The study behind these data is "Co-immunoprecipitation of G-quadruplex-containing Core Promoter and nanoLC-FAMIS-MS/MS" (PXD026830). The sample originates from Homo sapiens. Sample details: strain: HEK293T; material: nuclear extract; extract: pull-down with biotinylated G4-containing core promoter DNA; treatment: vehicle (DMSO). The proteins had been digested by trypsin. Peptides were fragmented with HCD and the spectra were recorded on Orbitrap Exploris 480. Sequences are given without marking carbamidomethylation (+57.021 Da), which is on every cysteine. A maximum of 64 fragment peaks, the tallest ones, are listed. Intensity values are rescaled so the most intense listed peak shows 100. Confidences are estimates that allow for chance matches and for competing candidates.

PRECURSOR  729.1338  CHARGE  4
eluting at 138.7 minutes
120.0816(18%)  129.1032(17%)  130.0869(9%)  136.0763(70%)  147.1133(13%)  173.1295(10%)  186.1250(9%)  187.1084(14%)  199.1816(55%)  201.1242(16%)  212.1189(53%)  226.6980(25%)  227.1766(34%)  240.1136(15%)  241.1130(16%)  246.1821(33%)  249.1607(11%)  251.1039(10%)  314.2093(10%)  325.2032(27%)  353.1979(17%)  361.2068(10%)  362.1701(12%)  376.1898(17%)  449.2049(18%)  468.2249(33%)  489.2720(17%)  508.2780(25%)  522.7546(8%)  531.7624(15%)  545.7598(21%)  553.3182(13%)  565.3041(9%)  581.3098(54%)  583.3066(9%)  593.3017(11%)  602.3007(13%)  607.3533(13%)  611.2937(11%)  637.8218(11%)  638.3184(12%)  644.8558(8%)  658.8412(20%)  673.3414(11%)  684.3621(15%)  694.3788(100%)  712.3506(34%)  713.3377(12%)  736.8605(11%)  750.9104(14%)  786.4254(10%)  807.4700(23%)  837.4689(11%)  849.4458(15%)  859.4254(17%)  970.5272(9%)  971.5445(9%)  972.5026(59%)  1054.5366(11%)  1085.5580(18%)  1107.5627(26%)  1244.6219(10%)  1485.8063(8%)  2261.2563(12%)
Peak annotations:
y1	147.11
y2	246.18
y3	361.21
y4	508.28
y5	607.35
y6	694.38
y7	807.47
y8	970.53
y9	1085.56
y21++	1107.56
b2	227.18
b3	314.21
b7	837.47
b12++	658.84
b14++	750.91
b15++	786.43
b19++	972.50
y1-H2O	129.10
y1-NH3	130.09
b11-H2O++	581.31
b17-H2O++	849.45
a2	199.18
internal-LS-CO	173.13
internal-SV	187.11
internal-LS	201.12
internal-VFD	362.17
internal-SVFD	449.20
F immonium	120.08
Y immonium	136.08
Candidates:
#1 ILSLSWHPSGTHIAAGSIDYISVFDVK 0.99
Modifications: none; Error: -0.4 ppm; Matched intensity: 58%; Bonds covered: 16 of 26; Protein match: U3 small nucleolar RNA-associated protein 4 homolog (UTP4, Q969X6); Protein positions: 148-174